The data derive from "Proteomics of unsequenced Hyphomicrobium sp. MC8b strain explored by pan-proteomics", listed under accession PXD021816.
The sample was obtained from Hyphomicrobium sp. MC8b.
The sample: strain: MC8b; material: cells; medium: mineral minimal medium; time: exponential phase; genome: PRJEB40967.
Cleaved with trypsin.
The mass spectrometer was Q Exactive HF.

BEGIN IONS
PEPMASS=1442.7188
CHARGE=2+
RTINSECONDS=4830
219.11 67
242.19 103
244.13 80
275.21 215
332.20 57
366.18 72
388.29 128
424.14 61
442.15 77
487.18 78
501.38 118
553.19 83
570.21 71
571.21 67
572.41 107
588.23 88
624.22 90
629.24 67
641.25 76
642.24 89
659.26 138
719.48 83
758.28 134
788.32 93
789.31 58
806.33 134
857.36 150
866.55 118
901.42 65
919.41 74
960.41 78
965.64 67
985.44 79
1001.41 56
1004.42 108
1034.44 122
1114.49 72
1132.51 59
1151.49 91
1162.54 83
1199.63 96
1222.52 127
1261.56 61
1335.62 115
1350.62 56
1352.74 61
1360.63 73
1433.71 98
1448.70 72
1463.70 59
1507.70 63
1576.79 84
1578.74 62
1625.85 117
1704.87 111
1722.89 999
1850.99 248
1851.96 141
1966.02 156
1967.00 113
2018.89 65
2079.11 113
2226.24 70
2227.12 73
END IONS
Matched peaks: 219.11 -> int. AF, 242.19 -> int. LK, 244.13 -> int. DK, 275.21 -> y2, 332.20 -> int. AFL, 366.18 -> int. FFA, 388.29 -> y3, 487.18 -> b5, 501.38 -> y4, 570.21 -> b6-H2O, 571.21 -> b6-NH3, 572.41 -> y5, 588.23 -> b6, 629.24 -> int. PGSEEE, 641.25 -> b7-H2O, 642.24 -> b7-NH3, 659.26 -> b7, 719.48 -> y6, 788.32 -> b8-H2O, 789.31 -> b8-NH3, 806.33 -> b8, 866.55 -> y7, 919.41 -> b9, 960.41 -> b18++, 1034.44 -> b10, 1162.54 -> b11, 1199.63 -> y21++, 1352.74 -> y11, 1433.71 -> precursor-H2O++, 1625.85 -> y14, 1704.87 -> y15-H2O, 1722.89 -> y15, 1850.99 -> y16, 1966.02 -> y17, 2018.89 -> b19, 2079.11 -> y18
Candidate sequences: {"AENGDTAFLDKPGSEEEEVFFALLKK": 0.99}
Modified residues: none | Mass error: +1.8 ppm | Backbone bonds with an ion: 16 of 25 | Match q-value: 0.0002 | Measured neutral mass: 2883.423 Da | Order taken from the database: A1-D5, G13-E15